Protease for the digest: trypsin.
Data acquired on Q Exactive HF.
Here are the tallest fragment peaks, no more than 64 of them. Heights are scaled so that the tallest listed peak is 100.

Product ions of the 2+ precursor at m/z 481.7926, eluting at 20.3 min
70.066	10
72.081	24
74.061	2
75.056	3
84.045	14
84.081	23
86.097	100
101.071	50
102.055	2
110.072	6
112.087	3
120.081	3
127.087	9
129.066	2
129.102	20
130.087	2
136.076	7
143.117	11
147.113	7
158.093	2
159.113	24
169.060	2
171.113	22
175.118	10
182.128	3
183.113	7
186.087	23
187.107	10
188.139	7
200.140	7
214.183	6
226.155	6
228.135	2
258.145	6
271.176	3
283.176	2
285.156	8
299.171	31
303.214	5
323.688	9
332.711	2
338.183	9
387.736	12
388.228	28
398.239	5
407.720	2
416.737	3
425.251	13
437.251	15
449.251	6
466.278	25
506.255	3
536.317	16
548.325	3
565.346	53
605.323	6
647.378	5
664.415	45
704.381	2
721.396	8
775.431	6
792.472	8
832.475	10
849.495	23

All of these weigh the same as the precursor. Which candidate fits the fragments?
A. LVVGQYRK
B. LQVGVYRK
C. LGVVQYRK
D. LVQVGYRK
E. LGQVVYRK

E fits best. Matching b and y ions: 5 for A, 8 for B, 7 for C, 5 for D and 13 for E.

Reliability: firm, 99%
What each peak is: y1 at 147.113, y2 at 303.214, y3 at 466.278, y4 at 565.346, y4(2+) at 283.176, y5 at 664.415, y5(2+) at 332.711, y6 at 792.472, y7 at 849.495, y7(2+) at 425.251, b2 at 171.113, b3 at 299.171, b4 at 398.239, y1-H2O at 129.102, y1-NH3 at 130.087, y3-NH3 at 449.251, y4-NH3 at 548.325, y6-NH3(2+) at 388.228, y7-NH3 at 832.475, y7-NH3(2+) at 416.737, a2 at 143.117, a3 at 271.176, int GQ-CO at 158.093, int GQ at 186.087, int QV-CO at 200.140, int QV at 228.135, int GQV at 285.156, Imm-V at 72.081, Imm-Q-NH3 at 84.045, Imm-K-NH3 at 84.081, Imm-L/I at 86.097, Imm-Q at 101.071, Imm-R-NH3 at 112.087, Imm-Y at 136.076